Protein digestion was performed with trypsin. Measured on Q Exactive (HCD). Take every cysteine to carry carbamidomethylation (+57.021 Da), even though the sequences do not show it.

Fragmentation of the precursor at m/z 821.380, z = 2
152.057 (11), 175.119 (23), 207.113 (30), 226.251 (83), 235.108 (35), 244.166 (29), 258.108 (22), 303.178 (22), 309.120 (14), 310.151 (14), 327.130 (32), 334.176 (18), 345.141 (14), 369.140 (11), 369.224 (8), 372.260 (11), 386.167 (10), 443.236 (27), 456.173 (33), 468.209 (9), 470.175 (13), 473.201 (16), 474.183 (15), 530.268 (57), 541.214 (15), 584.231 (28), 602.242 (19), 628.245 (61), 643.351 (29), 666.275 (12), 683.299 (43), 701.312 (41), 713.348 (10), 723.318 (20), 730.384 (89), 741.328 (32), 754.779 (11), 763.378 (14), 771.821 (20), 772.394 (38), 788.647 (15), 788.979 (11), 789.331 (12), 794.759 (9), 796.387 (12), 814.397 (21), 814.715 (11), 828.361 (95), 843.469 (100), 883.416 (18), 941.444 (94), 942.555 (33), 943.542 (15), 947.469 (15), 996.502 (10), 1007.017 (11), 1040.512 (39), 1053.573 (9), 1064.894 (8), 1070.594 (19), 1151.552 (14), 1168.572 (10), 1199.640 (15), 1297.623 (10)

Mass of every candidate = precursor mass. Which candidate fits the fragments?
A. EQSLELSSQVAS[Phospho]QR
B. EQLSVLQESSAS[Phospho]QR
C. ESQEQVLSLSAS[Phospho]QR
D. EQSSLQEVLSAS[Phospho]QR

ESQEQVLSLSAS[Phospho]QR, listed as C.

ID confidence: confident
Assignments: 175.119 [y1], 303.178 [y2], 470.175 [y3], 541.214 [y4], 628.245 [y5], 741.328 [y6], 828.361 [y7], 941.444 [y8], 1040.512 [y9], 1168.572 [y10], 1297.623 [y11], 713.348 [y12^2+], 345.141 [b3], 474.183 [b4], 602.242 [b5], 701.312 [b6], 814.397 [b7], 443.236 [y4-H3PO4], 530.268 [y5-H3PO4], 643.351 [y6-H3PO4], 723.318 [y6-H2O], 730.384 [y7-H3PO4], 843.469 [y8-H3PO4], 1070.594 [y10-H3PO4], 1151.552 [y10-NH3], 1199.640 [y11-H3PO4], 327.130 [b3-H2O], 456.173 [b4-H2O], 584.231 [b5-H2O], 683.299 [b6-H2O], 796.387 [b7-H2O], 883.416 [b8-H2O], 996.502 [b9-H2O], 772.394 [prec-H3PO4^2+], 258.108 [int QE], 386.167 [int QEQ], 473.201 [int SQEQ]